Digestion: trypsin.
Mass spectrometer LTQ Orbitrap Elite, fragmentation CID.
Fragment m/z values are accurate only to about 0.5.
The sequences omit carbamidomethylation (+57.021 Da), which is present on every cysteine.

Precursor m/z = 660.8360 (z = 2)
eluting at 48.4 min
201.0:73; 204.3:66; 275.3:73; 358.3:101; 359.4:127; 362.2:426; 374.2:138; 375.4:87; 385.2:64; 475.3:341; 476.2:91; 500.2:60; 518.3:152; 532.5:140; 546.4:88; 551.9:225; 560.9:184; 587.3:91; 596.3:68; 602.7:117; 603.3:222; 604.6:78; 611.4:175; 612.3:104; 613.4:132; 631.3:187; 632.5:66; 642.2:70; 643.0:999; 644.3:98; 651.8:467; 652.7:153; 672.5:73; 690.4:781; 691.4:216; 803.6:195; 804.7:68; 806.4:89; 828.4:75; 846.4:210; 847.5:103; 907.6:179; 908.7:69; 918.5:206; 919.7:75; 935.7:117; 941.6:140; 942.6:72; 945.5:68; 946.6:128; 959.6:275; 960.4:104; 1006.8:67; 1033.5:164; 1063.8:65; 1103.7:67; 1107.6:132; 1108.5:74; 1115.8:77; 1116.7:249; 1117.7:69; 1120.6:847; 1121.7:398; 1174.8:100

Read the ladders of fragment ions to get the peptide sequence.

Precursor m/z 660.8360, charge 2+, neutral mass 1319.657 Da.

y ladder, read from the C-terminal end, beginning with water plus a proton (19.018):
y2 275.3: +256.3 = perhaps K/Q + K/Q
y3 362.2: +86.9 = S
y4 475.3: +113.1 = L/I
y5 603.3: +128.0 = K/Q
y6 690.4: +87.1 = S
y7 803.6: +113.2 = L/I
y8 918.5: +114.9 = D
y9 1033.5: +115.0 = D
y10 1120.6: +87.1 = S
Spacing between the final y ion and MH+: 200.1 = maybe A + E, or L/I + S, or T + V; order not shown

b series, N-terminal residue first, counted from a proton (1.007):
b(n) 518.3: +517.3 = unidentified residues
b(n) 631.3: +113.0 = L/I
b(n) 846.4: +215.1 = maybe K/Q + S, or N + T; order not shown

So far the sequence reads [200.1]SDDLS(K/Q)LS[256.3], with masses in place of the unread parts. L stands for leucine or isoleucine, which have the same mass.

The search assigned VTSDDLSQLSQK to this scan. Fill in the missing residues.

200.1 = VT (calculated 200.116)
256.3 = QK (calculated 256.154)
The peptide's calculated mass is 1319.657 Da.

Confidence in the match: 99%
Peak identities:
| m/z | ion |
|---|---|
| 1120.6 | y10 |
| 690.4 | y6 |
| 651.8 | p-H2O^2 |
| 362.2 | y3 |
| 1121.7 | y10 iso1 |
| 475.3 | y4 |
| 603.3 | y5 |
| 691.4 | y6 iso1 |
| 846.4 | b8 |
| 918.5 | y8 |
| 803.6 | y7 |
| 631.3 | b6 |
| 560.9 | y10^2 |
| 611.4 | y11^2 |
| 1033.5 | y9 |
| 518.3 | b5 |
| 847.5 | b8 iso1 |
| 476.2 | y4 iso1 |
| 919.7 | y8 iso1 |
| 828.4 | b8-H2O |
| 672.5 | y6-H2O |
| 275.3 | y2 |
| 804.7 | y7 iso1 |
| 632.5 | b6 iso1 |
| 385.2 | b4-H2O |
| 500.2 | b5-H2O |